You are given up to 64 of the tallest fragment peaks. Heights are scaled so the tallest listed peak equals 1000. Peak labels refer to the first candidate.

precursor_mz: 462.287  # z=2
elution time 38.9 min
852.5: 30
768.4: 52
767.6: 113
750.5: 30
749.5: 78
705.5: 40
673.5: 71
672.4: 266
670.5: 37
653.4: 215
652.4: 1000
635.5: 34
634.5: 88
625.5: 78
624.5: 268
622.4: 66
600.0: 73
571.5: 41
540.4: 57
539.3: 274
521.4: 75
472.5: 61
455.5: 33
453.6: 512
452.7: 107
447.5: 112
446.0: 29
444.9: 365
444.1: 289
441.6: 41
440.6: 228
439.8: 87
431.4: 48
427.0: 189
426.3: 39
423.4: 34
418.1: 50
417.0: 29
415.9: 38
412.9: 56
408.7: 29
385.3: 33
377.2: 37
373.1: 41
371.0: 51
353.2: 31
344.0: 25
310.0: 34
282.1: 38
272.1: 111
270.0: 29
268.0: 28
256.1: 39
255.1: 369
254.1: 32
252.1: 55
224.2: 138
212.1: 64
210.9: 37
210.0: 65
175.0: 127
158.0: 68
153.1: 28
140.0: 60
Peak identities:
175.0 → y1 +R
272.1 → y2 +P
385.3 → y3 +L
539.3 → b5
652.4 → b6 +L
749.5 → b7 +P
254.1 → y2-H2O
255.1 → y2-NH3
521.4 → b5-H2O
634.5 → b6-H2O
453.6 → precursor-H2O++
540.4 → b5 isotope
653.4 → b6 isotope
750.5 → b7 isotope
Candidates, best first: {"QPLISLPR": "45%", "ALSLPLGPR": "15%"}
Observed mass: 922.559 Da

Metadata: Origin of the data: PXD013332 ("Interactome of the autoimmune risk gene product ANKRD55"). Organism: Homo sapiens. Experimental condition: strain: HEK293; material: cells; genotype: overexpression of FLAG-ANKRD55 isoform 001; extract: nuclear extract, FLAG immunoprecipitate; method: nanoLC-MS/MS, LTQ Orbitrap XL, DDA CID. Protease: trypsin. The method of fragmentation was CID. Fragments were measured at unit resolution, so match them within 0.5 m/z.